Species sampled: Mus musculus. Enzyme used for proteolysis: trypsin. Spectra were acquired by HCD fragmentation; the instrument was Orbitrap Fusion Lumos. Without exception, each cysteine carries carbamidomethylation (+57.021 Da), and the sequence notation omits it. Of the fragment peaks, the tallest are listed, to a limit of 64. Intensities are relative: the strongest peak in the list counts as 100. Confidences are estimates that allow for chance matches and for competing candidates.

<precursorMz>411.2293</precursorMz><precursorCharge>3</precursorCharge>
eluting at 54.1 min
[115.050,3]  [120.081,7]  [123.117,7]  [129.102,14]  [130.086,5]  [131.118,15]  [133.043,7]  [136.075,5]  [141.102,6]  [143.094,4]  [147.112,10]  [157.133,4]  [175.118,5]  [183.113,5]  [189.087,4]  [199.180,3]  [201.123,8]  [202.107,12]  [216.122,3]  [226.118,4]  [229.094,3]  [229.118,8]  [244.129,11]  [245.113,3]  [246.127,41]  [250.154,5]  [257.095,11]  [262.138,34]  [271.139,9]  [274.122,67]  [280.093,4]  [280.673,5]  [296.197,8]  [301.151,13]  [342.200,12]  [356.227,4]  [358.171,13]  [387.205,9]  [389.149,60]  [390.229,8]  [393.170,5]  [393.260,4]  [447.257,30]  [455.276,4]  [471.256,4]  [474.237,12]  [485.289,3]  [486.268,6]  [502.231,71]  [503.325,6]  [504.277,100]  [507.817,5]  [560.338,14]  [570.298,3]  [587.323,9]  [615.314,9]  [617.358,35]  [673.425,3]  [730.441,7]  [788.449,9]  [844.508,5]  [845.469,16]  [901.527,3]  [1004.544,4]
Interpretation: ICLDILK(+114.04)DK
Confidence: 0.99
Chemical formula: C53H94N14O17S
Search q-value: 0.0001
Neutral mass: 1230.666 Da
Marked peaks: y1-H2O = 129.102, y1-NH3 = 130.086, imm. C(cam) = 133.043, y1 = 147.112, LD-CO internal = 201.123, LD internal = 229.118, y2-H2O = 244.129, y2-NH3 = 245.113, a2 = 246.127, y2 = 262.138, b2 = 274.122, LDI internal = 342.200, LK(+114.04) internal = 356.227, K(+114.04)D internal = 358.171, b3 = 387.205, CLD internal = 389.149, LK(+114.04)D internal = 471.256, a4 = 474.237, y3-H2O = 486.268, b4 = 502.231, y3 = 504.277, a5 = 587.323, b5 = 615.314, y4 = 617.358, y5 = 730.441, y6 = 845.469